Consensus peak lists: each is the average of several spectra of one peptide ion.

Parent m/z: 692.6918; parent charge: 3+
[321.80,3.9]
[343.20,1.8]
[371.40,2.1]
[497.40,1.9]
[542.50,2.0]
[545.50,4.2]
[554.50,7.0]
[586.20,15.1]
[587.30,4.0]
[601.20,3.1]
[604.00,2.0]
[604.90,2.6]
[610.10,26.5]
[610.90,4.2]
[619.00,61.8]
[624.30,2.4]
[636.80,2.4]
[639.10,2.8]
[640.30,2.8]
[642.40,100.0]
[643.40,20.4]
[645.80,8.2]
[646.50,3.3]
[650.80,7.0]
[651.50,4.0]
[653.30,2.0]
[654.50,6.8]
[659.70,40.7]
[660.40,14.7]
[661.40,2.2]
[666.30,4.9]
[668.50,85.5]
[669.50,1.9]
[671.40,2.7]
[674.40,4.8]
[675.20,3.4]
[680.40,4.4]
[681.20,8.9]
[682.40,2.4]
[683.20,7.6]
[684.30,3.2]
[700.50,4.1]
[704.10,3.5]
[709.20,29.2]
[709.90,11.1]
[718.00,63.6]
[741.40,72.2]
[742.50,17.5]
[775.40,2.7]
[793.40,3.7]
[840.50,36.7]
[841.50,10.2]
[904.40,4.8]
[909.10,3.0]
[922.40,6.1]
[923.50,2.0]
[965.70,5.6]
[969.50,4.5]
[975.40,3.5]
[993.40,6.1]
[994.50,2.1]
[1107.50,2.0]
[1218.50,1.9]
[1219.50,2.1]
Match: EGQVHELEANEVVPGDILK
Probability: 0.99
Modified residues: none; Elemental formula: C90H146N24O32; Monoisotopic mass: 2075.0535 Da; From protein: Plasma membrane ATPase 1 (pma1, P09627); Residues: 183-201; Taxon: Schizosaccharomyces pombe; Order taken from the database: E1-E6, P14-I17, L18-K19
Annotation:
mz,ion
321.80,y6++
542.50,y10++
610.10,b11-H2O++ or b11-NH3++
619.00,b11++
624.30,y6-H2O
642.40,y6
643.40,y6 M+1
668.50,b12++
680.40,b6
709.20,b13-H2O++ or b13-NH3++
718.00,b13++
741.40,y7
742.50,y7 M+1
775.40,b7-H2O
793.40,b7
840.50,y8
841.50,y8 M+1
904.40,b8-H2O
909.10,b17++
922.40,b8
923.50,b8 M+1
969.50,y9
975.40,b9-H2O
993.40,b9
994.50,b9 M+1
1107.50,b10
1219.50,b11-NH3

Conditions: Species: Schizosaccharomyces pombe. Peptides were fragmented with CID. The fragment scans are low resolution (about ±0.5 m/z).